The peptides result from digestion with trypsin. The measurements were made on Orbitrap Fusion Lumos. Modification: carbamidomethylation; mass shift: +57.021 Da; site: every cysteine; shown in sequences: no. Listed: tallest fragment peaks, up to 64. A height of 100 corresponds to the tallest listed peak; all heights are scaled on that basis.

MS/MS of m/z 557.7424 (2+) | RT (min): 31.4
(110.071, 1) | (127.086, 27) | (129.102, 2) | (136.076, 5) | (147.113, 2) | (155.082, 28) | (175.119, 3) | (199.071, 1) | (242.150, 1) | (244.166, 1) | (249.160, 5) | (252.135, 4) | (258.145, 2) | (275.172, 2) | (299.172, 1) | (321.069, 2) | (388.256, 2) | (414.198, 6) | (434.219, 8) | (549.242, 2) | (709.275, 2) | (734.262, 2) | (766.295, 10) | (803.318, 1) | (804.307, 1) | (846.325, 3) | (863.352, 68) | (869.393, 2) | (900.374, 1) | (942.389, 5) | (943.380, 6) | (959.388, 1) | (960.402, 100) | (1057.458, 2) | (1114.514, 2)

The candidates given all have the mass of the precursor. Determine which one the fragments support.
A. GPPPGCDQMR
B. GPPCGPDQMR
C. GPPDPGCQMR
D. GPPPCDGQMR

Best fit: A
Ion types: b and y; matched: 10 for A, 8 for B, 7 for C and 8 for D.

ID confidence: almost certain
Marked peaks: 960.402 (y8); 863.352 (y7); 155.082 (b2); 127.086 (a2); 766.295 (y6); 434.219 (y3); 943.380 (y8-NH3); 942.389 (y8-H2O); 252.135 (b3); 846.325 (y7-NH3); 175.119 (y1); 1057.458 (y9); 709.275 (y5); 549.242 (y4)